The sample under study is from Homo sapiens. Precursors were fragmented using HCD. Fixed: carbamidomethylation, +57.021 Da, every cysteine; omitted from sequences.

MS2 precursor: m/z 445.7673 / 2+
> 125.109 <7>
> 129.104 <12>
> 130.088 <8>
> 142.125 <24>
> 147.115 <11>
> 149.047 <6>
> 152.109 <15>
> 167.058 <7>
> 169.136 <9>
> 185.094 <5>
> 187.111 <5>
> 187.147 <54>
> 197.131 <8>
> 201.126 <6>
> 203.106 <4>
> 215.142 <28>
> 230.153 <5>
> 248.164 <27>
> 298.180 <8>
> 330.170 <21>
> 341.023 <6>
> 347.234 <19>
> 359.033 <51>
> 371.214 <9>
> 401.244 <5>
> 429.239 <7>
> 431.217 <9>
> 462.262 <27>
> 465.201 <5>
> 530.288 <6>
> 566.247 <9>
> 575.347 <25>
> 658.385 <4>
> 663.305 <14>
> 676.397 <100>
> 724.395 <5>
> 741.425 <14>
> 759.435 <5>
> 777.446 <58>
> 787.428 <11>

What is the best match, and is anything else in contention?
LTTLDVTK (99%)

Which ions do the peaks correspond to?
y6+ (676.397), y7+ (777.446), a2+ (187.147), b2+ (215.142), y4+ (462.262), y2+ (248.164), y5+ (575.347), internal-TLD (330.170), y3+ (347.234), y1-H2O+ (129.104), y1+ (147.115), internal-TTLD (431.217), y1-NH3+ (130.088), b2-H2O+ (197.131), b3-H2O+ (298.180), internal-TLDV (429.239), internal-VT (201.126), y2-H2O+ (230.153), internal-TT-H2O (185.094), y7-H2O+ (759.435), internal-TT (203.106), y6-H2O+ (658.385)

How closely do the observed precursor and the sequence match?
The calculated m/z equals 445.7633; accordingly, the error equals +9.0 ppm.

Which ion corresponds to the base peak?
The annotation at m/z 676.397 is y6+, which stands for the last 6 residues (TLDVTK), charge 1+.

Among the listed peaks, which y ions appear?
y1, y2, y3, y4, y5, y6 and y7.